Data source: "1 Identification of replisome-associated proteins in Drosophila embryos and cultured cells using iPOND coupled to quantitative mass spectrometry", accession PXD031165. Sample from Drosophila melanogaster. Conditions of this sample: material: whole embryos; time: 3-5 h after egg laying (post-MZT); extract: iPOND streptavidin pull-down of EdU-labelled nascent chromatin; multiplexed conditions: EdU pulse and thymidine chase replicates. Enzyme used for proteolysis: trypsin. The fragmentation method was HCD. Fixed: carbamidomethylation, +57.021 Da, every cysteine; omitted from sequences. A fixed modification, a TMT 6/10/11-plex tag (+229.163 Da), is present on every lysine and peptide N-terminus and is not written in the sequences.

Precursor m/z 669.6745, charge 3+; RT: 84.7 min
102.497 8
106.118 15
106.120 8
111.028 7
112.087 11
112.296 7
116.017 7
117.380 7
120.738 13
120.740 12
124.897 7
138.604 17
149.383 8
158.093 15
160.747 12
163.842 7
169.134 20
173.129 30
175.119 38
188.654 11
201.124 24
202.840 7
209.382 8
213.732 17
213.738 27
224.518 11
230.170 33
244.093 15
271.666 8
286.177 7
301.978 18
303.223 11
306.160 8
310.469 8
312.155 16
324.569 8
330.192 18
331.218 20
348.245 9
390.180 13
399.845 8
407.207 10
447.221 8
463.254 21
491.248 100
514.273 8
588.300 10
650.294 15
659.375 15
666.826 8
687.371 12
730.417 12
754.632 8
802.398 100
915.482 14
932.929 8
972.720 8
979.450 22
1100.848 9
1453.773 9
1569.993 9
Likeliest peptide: TCPVDLLSLENETMR (99%)
Modifications: only the fixed ones | Molecular formula: C81[13C]4H144N21[15N]O29S2 | Calculated monoisotopic mass: 2006.0016 Da | Precursor error: +0.1 ppm | Matched intensity: 58% | Backbone bonds with an ion: 11 of 14 | Protein: ATP-dependent chromatin assembly factor large subunit (Acf, Q9V9T4) | Species: Drosophila melanogaster
What each peak is: 112.087 immonium R-17, 158.093 y1-17, 173.129 internal LS-28, 175.119 y1, 201.124 internal LS, 230.170 intact tag, 244.093 internal EN, 303.223 a1, 306.160 y2, 312.155 internal PVD, 331.218 b1, 390.180 y3-17, 407.207 y3, 463.254 a2, 491.248 b2, 588.300 b3, 650.294 y5, 659.375 a4, 687.371 b4, 802.398 b5, 915.482 b6, 979.450 y8